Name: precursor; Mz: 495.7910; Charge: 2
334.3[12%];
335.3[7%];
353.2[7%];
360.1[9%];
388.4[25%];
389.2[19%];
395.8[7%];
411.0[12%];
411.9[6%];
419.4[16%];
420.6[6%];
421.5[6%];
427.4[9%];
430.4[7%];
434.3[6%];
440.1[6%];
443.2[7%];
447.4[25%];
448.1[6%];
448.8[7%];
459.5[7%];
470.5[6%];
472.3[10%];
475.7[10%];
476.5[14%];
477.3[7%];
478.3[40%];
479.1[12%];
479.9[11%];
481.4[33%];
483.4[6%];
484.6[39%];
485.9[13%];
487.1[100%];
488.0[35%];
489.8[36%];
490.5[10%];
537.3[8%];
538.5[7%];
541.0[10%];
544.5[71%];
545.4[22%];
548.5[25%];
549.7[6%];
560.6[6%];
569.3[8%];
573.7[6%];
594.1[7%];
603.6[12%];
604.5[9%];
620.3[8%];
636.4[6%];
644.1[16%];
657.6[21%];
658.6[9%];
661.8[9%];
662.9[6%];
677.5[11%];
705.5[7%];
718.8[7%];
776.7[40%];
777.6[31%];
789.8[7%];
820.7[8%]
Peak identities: 388.4 = y3 +VNR, 544.5 = y5 +GV, 657.6 = y6 +I, 820.7 = y7 +Y, 411.0 = y7 2+, 334.3 = b3 +LGY, 447.4 = b4 +I, 603.6 = b6 +GV, 419.4 = a4, 476.5 = a5, 487.1 = precursor-H2O 2+, 545.4 = y5 isotope, 658.6 = y6 isotope
First choice: LGYIGVVNR (confidence 99%)
Chemical formula: C45H75N13O12 | Calculated monoisotopic mass: 989.5658 Da | Precursor error: +1.6 ppm | Intensity explained: 36% | Bonds covered: 4 of 8 | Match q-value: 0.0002 | Observed mass: 989.567 Da | Residues the ladder does not order: L1-G2, G5-V6, V7-R9

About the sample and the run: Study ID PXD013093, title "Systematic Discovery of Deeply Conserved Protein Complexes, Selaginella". organism=Selaginella moellendorffii. Recorded for this sample: run type: fraction series; material: green tissue; extract: native protein extract, size exclusion chromatography; fraction: SEC fraction 03. Digest: trypsin. Analysis was carried out on Orbitrap Fusion Lumos. The fragment scans are low resolution (about ±0.5 m/z).